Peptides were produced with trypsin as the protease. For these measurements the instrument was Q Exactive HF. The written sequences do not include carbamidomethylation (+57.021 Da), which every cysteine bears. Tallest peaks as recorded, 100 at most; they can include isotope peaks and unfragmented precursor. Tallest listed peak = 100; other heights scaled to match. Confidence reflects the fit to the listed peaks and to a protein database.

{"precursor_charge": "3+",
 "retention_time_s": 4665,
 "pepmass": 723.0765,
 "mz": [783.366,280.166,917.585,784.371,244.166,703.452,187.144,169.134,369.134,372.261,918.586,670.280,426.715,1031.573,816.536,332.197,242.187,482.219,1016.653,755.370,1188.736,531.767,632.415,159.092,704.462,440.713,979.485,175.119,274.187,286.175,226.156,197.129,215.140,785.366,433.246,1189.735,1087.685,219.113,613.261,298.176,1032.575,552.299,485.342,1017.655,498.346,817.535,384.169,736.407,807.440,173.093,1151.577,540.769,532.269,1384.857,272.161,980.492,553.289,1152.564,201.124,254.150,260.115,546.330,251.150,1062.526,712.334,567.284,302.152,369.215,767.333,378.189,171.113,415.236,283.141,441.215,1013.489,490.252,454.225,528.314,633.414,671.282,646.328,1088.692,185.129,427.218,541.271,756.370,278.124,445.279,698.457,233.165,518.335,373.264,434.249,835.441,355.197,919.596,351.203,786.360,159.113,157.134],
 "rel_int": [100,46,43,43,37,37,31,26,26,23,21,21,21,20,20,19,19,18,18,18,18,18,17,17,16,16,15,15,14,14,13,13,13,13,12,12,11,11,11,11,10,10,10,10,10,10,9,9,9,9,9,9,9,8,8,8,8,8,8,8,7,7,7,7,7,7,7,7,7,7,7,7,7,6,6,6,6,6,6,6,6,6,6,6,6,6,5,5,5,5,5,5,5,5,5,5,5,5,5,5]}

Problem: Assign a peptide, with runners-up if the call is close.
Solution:
#1 ACHLMGLPVTAVTLAFLKPK (confident)

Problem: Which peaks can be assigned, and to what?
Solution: 157.13 -> int(LA-CO); 169.13 -> int(PV-CO); 171.11 -> int(GL); 173.09 -> int(TA); 185.13 -> int(LA); 187.14 -> int(TL-CO); 197.13 -> int(PV); 201.12 -> int(VT); 215.14 -> int(TL); 219.11 -> int(AF); 226.16 -> y2-H2O; 242.19 -> int(LK); 244.17 -> y2; 251.15 -> int(HL); 254.15 -> int(VTA-H2O); 272.16 -> int(VTA); 280.17 -> int(PVT-H2O); 286.18 -> int(TLA); 298.18 -> int(PVT); 302.15 -> int(LMG); 332.20 -> int(LAF); 369.13 -> b3; 369.22 -> int(PVTA); 372.26 -> y3; 373.26 -> y3 M+1; 415.24 -> int(LMGL); 433.25 -> int(TLAF); 434.25 -> int(TLAF) M+1; 440.71 -> b8^2+; 441.22 -> b8^2+ M+1; 445.28 -> int(LAFL); 454.23 -> a4; 482.22 -> b4; 485.34 -> y4; 490.25 -> b9^2+; 531.77 -> b10-H2O^2+; 532.27 -> b10-H2O^2+ M+1; 540.77 -> b10^2+; 541.27 -> b10^2+ M+1; 567.28 -> b11-H2O^2+; 613.26 -> b5; 632.42 -> y5; 633.41 -> y5 M+1; 670.28 -> b6; 671.28 -> b6 M+1; 703.45 -> y6; 704.46 -> y6 M+1; 755.37 -> a7; 756.37 -> a7 M+1; 783.37 -> b7; 784.37 -> b7 M+1; 816.54 -> y7; 817.54 -> y7 M+1; 917.59 -> y8; 918.59 -> y8 M+1; 919.60 -> y8 M+2; 979.49 -> b9; 980.49 -> b9 M+1; 1016.65 -> y9; 1017.66 -> y9 M+1; 1062.53 -> b10-H2O; 1087.69 -> y10; 1088.69 -> y10 M+1; 1151.58 -> b11; 1188.74 -> y11; 1189.74 -> y11 M+1; 1384.86 -> y13